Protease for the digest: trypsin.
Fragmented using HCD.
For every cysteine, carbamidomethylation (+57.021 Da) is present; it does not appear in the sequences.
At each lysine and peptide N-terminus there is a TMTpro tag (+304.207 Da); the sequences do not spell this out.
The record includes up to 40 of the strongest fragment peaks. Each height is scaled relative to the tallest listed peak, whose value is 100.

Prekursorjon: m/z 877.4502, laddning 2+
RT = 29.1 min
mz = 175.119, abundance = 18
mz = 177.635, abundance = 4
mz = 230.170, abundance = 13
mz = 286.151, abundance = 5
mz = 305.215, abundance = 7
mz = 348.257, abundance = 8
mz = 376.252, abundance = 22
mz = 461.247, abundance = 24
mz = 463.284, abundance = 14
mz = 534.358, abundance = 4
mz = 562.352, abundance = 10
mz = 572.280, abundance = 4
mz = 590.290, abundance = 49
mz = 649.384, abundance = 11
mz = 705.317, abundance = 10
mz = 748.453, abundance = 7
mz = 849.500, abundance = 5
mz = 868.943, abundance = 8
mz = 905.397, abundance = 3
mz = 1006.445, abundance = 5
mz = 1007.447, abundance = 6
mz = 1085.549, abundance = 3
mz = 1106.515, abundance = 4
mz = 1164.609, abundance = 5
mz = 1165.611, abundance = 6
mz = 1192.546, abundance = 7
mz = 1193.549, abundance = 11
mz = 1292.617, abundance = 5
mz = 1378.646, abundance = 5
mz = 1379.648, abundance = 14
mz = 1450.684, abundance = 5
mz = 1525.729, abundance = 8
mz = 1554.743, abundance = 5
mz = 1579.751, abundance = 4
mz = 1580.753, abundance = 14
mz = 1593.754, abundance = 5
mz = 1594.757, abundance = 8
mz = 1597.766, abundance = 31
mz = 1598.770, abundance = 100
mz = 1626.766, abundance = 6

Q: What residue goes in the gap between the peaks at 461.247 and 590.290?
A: The gap is 129.043, which matches glutamate (E), residue mass 129.043.

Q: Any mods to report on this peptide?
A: No modification to report.

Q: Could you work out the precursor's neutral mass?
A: Using (m/z − 1.00728) × 2, the mass is 1752.886 Da.

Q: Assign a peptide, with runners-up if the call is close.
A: {"ASVSVTAEDEGTQR": "near certain, 99%"}

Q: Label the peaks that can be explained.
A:
y(1)+	175.12
y(4)+	461.25
y(5)+	590.29
y(6)+	705.32
y(8)+	905.40
y(9)+	1006.45
y(11)+	1192.55
y(13)+	1378.65
b(1)+	376.25
b(2)+	463.28
b(3)+	562.35
b(4)+	649.38
b(5)+	748.45
b(6)+	849.50
b(9)+	1164.61
y(2)-NH3+	286.15
y(5)-H2O+	572.28
a(1)+	348.26
a(3)+	534.36
precursor-NH3++	868.94
tag ion	305.22
y(9)+ isotope	1007.45
b(9)+ isotope	1165.61